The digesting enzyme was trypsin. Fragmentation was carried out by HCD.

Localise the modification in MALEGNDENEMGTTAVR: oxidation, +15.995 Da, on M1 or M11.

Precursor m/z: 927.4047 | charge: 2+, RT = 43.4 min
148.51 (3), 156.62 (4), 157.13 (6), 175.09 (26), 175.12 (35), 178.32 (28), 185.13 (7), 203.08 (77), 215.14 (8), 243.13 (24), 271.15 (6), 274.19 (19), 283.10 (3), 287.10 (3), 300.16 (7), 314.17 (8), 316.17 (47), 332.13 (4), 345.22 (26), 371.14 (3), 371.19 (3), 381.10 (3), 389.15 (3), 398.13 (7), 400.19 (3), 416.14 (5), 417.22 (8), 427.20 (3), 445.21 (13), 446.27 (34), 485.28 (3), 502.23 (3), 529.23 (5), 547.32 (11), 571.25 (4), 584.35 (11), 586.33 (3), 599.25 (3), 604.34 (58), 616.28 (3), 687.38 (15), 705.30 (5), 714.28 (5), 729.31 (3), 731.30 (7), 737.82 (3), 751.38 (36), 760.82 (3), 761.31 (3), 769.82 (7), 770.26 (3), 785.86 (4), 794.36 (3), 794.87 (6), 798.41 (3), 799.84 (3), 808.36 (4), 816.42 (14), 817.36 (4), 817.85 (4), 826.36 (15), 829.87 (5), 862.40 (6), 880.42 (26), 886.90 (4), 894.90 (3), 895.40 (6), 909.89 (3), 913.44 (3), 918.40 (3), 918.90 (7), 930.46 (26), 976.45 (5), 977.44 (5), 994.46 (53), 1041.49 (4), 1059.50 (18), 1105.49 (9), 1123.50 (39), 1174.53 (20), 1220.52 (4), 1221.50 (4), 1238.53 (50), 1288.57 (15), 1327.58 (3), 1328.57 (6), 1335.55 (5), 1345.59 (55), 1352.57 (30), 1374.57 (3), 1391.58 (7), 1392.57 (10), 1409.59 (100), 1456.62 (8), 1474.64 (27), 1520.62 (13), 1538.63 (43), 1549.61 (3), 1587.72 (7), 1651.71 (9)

Evidence: b2 at 203.08, y9 at 994.46 and y13 at 1409.59. Fits M11. Does not fit M1. The residue carrying it is M11: MALEGNDENEM(ox)GTTAVR.

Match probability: 99%
Annotation:
157.13,int(AL-CO)
175.09,a2
175.12,y1
185.13,int(AL)
203.08,b2
215.14,int(LE-CO)
243.13,int(LE)
274.19,y2
287.10,int(GND)
300.16,int(LEG)
314.17,int(ALE)
316.17,b3
345.22,y3
371.19,int(ALEG)
416.14,int(EGND)
417.22,a4
427.20,b4-H2O
445.21,b4
446.27,y4
502.23,b5
547.32,y5
586.33,y6-H2O
599.25,b6-NH3
604.34,y6
616.28,b6
687.38,y7-CH4SO
705.30,y13^2
714.28,b7-NH3
731.30,b7
737.82,y14-CH4SO^2
751.38,y7
760.82,y14-H2O^2
761.31,y14-NH3^2
769.82,y14^2
794.36,y15-CH4SO^2
816.42,y8-CH4SO
817.36,y15-H2O^2
817.85,y15-NH3^2
826.36,y15^2
862.40,y8-H2O
880.42,y8
895.40,p-CH4SO^2
918.40,p-H2O^2
930.46,y9-CH4SO
976.45,y9-H2O
977.44,y9-NH3
994.46,y9
1059.50,y10-CH4SO
1105.49,y10-H2O
1123.50,y10
1174.53,y11-CH4SO
1220.52,y11-H2O
1221.50,y11-NH3
1238.53,y11
1288.57,y12-CH4SO
1335.55,y12-NH3
1345.59,y13-CH4SO
1352.57,y12
1391.58,y13-H2O
1392.57,y13-NH3
1409.59,y13
1474.64,y14-CH4SO
1520.62,y14-H2O
1538.63,y14
1587.72,y15-CH4SO
1651.71,y15